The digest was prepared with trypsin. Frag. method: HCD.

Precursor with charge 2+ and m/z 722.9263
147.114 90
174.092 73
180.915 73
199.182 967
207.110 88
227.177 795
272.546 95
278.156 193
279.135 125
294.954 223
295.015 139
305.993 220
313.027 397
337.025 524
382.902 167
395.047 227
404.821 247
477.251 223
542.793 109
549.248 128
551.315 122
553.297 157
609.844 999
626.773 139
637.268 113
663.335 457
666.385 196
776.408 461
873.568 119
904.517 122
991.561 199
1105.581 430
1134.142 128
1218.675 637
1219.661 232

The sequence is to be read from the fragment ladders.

The precursor's neutral mass is 1443.838 Da, given m/z 722.9263 and charge 2+.

y series, reading in from the C-terminus, initial value water plus a proton (19.018):
y1 147.114: +128.096 = K
y2 278.156: +131.042 = M
y4 477.251: +199.095 = maybe A + Q; order not shown
y5 663.335: +186.084 = W
y6 776.408: +113.073 = L/I
y7 904.517: +128.109 = K
y8 991.561: +87.044 = S
y10 1218.675: +227.114 = maybe L/I + N, or Q + V; order not shown
Delta (MH+ - last y): 226.17 = perhaps L/I + L/I

What the steps support is [226.17 Da][227.114 Da]SKLW[199.095 Da]MK; they leave the rest open. L = Leu or Ile.

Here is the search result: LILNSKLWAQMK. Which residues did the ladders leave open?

226.17 = LI (calculated 226.168)
227.114 = LN (calculated 227.127)
199.095 = AQ (calculated 199.096)
Whole peptide: calculated 1443.827 Da, measured 1443.838.

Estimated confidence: very strong, 99%
Annotation:
| m/z | ion |
|---|---|
| 147.11 | y1+ |
| 278.16 | y2+ |
| 477.25 | y4+ |
| 663.34 | y5+ |
| 776.41 | y6+ |
| 904.52 | y7+ |
| 991.56 | y8+ |
| 1105.58 | y9+ |
| 553.30 | y9++ |
| 1218.68 | y10+ |
| 609.84 | y10++ |
| 666.39 | y11++ |
| 227.18 | b2+ |
| 199.18 | a2+ |